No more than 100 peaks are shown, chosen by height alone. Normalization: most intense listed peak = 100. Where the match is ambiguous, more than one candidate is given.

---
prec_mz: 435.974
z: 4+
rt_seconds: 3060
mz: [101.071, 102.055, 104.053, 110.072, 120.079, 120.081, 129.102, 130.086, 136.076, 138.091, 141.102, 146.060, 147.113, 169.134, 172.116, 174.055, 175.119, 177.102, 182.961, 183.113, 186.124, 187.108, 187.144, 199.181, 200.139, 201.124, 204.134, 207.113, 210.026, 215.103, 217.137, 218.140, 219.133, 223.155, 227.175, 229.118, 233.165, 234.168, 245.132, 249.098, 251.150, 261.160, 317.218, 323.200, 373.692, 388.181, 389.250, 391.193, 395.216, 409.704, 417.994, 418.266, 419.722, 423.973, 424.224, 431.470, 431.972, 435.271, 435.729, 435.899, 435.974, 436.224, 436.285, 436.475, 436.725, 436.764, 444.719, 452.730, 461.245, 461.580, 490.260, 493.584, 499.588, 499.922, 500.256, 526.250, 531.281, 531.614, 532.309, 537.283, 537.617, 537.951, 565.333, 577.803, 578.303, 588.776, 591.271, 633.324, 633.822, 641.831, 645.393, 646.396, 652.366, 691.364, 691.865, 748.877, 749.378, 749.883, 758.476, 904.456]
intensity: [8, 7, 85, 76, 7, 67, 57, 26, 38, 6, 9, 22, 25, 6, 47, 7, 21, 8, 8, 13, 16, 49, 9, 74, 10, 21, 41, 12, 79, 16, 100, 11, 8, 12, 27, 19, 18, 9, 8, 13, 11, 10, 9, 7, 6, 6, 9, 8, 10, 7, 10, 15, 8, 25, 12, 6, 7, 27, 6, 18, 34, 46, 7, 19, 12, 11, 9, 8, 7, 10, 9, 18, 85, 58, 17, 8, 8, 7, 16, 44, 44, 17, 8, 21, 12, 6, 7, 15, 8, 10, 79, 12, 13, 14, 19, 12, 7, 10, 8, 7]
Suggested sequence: MIDVQHIDHSFTIGK
Reliability: confident
Runners-up: none close
Formula: C77H121N21O23S; Calculated mass: 1739.8665 Da; Explained intensity: 59%; Bonds covered: 13 of 14; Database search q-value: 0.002; Observed mass: 1739.867 Da; Order not fixed by the main ion series: H6-I7
What each peak is:
101.071,imm. Q
104.053,imm. M
110.072,imm. H
120.081,imm. F
129.102,y(1)-H2O
130.086,y(1)-NH3
147.113,y(1)
186.124,y(2)-H2O
187.108,y(2)-NH3
201.124,y(4)-NH3++
204.134,y(2)
215.103,int(DV)
217.137,a(2)
218.140,a(2) M+1
223.155,int(HI-CO)
229.118,int(ID)
245.132,b(2)
251.150,int(HI)
317.218,y(3)
395.216,y(7)++
418.266,y(4)
431.470,prec-H2O++++
435.974,prec++++
436.224,prec++++ M+1
436.475,prec++++ M+2
436.725,prec++++ M+3
452.730,y(8)++
461.245,y(12)+++
461.580,y(12)+++ M+1
499.588,y(13)+++
499.922,y(13)+++ M+1
500.256,y(13)+++ M+2
537.283,y(14)+++
537.617,y(14)+++ M+1
537.951,y(14)+++ M+2
565.333,y(5)
577.803,y(10)++
578.303,y(10)++ M+1
588.776,b(10)++
641.831,y(11)++
652.366,y(6)
691.364,y(12)++
691.865,y(12)++ M+1
748.877,y(13)++
749.378,y(13)++ M+1
749.883,y(13)++ M+2
904.456,y(8)

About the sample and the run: Species: Bacillus subtilis subsp. subtilis str. 168. Sample conditions: strain: 168; material: cell debris (insoluble fraction); treatment: in-cell crosslinking with DSSO; fraction: SCX 17-21. Digestion protease: trypsin. Spectra from Q Exactive HF.